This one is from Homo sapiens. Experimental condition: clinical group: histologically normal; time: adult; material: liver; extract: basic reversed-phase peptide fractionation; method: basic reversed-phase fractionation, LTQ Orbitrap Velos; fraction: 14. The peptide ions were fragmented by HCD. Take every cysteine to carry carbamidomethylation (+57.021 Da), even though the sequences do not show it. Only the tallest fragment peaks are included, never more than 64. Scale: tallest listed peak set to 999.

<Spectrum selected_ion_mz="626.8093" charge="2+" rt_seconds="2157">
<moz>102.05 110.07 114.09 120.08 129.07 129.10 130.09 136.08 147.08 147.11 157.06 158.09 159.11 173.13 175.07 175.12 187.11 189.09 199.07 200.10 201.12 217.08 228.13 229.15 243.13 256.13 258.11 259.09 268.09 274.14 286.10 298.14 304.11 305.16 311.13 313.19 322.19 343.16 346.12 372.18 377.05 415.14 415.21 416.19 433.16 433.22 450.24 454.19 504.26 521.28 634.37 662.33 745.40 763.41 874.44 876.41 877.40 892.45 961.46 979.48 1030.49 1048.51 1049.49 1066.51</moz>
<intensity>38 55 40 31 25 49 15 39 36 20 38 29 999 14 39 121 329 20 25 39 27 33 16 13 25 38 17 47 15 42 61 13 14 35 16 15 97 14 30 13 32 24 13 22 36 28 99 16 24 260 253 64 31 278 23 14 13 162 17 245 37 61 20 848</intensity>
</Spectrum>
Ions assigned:
m/z 175.12: y1 +R
m/z 322.19: y2 +F
m/z 450.24: y3 +Q
m/z 521.28: y4 +A
m/z 634.37: y5 +L
m/z 763.41: y6 +Q[Deamidated]
m/z 892.45: y7 +E
m/z 979.48: y8 +S
m/z 1066.51: y9 +S
m/z 187.11: b2 +SV
m/z 274.14: b3 +S
m/z 158.09: y1-NH3
m/z 305.16: y2-NH3
m/z 433.22: y3-NH3
m/z 504.26: y4-NH3
m/z 874.44: y7-H2O
m/z 961.46: y8-H2O
m/z 1048.51: y9-H2O
m/z 1049.49: y9-NH3
m/z 256.13: b3-H2O
m/z 343.16: b4-H2O
m/z 159.11: a2
m/z 147.08: SS-CO internal
m/z 157.06: SS-H2O internal
m/z 175.07: SS internal
m/z 189.09: SE-CO internal
m/z 199.07: SE-H2O internal
m/z 200.10: AQ internal
m/z 217.08: SE internal
m/z 243.13: Q[Deamidated]L internal
m/z 259.09: EQ[Deamidated] internal
m/z 286.10: SSE-H2O internal
m/z 304.11: SSE internal
m/z 313.19: LAQ internal
m/z 346.12: SEQ[Deamidated] internal
m/z 372.18: EQ[Deamidated]L internal
m/z 433.16: SSEQ[Deamidated] internal
m/z 102.05: immonium E
m/z 120.08: immonium F
Suggested sequence: SVSSEQ[Deamidated]LAQFR
Confidence: almost certain, 99%
Calculated mass: 1251.6095 Da
Precursor error: -4.4 ppm
Intensity explained: 88%
Bond coverage: 9 of 10
Protein match: Carbonic anhydrase 1 (CA1, P00915)
Species: Homo sapiens
Neutral mass: 1251.604 Da
Order not fixed by the main ion series: S1-V2